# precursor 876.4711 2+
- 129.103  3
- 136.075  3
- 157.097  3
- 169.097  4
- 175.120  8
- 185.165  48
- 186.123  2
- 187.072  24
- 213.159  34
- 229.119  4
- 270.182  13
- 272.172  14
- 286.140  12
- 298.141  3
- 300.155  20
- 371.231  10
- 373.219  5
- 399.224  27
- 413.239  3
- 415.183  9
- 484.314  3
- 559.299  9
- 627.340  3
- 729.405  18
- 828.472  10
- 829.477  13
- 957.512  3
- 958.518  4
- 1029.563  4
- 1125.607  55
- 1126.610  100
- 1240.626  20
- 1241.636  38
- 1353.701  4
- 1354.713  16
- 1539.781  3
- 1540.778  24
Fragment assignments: y1+ +R = 175.12, y2+ +P = 272.17, y3+ +T = 373.22, y4+ +W = 559.30, y6+ +GI = 729.41, y7+ +V = 828.47, y8+ +E = 957.51, y10+ +PA = 1125.61, y11+ +D = 1240.63, y14+ +GEI = 1539.78, b2+ +LV = 213.16, b3+ +G = 270.18, b4+ +E = 399.22, b6+ +ID = 627.34, a2+ = 185.17, a4+ = 371.23, int. VG-CO = 129.10, int. VG = 157.10, int. PA = 169.10, int. GE = 187.07, int. ID = 229.12, int. VGE = 286.14, int. PAE = 298.14, int. GEI = 300.16, int. GEID = 415.18, y8+ M+1 = 958.52
Assignment: LVGEIDPAEVGIWTPR [99%]
PTMs: none | Calculated monoisotopic mass: 1750.9254 Da | Explained intensity: 64% | Bonds covered: 12 of 15 | Precursor neutral mass: 1750.928 Da | Residues whose order the peaks leave open: L1-V2, P7-A8, G11-I12

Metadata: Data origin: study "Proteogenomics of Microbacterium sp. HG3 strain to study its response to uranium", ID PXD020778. The sample was prepared from Microbacterium sp. Sample details: strain: HG3. Peptides were generated by digestion with trypsin. The instrument used was Q Exactive HF.